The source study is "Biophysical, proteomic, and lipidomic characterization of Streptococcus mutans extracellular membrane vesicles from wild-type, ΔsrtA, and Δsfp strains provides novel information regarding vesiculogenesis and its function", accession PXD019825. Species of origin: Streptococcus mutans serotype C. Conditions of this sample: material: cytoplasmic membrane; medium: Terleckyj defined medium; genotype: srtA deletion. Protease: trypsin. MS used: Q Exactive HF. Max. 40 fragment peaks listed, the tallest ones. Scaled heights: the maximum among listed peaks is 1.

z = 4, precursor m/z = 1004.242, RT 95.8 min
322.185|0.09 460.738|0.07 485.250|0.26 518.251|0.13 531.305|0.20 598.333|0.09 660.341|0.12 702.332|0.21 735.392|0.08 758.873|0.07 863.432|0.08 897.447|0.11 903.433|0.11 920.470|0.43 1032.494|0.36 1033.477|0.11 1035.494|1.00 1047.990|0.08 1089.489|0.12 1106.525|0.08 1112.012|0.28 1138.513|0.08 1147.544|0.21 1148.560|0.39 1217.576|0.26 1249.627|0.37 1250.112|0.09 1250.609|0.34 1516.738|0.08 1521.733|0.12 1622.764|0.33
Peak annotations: {"y2": 322.185, "y7++": 460.738, "y3": 485.250, "y8++": 518.251, "b4": 531.305, "y4": 598.333, "b5": 660.341, "b11++": 702.332, "y5": 735.392, "b12++": 758.873, "y6": 863.432, "b7": 903.433, "y7": 920.470, "y8": 1035.494, "b9": 1089.489, "b20-NH3++": 1138.513, "y9": 1148.560, "b10": 1217.576, "y10": 1249.627, "b12": 1516.738, "y13": 1521.733, "y14": 1622.764}
Potential peptides:
- NRFIENEEGKWLYLGEDGAAVTGSQTIN(+0.98)GQHLYFR, confident
PTMs: deamidation on N28
Formula: C179H265N49O57
Theoretical neutral mass: 4012.9344 Da
Intensity explained: 74%
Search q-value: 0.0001
Protein match: Glucosyltransferase-I (gtfB, P08987)
Species: Streptococcus mutans
Precursor neutral mass: 4012.939 Da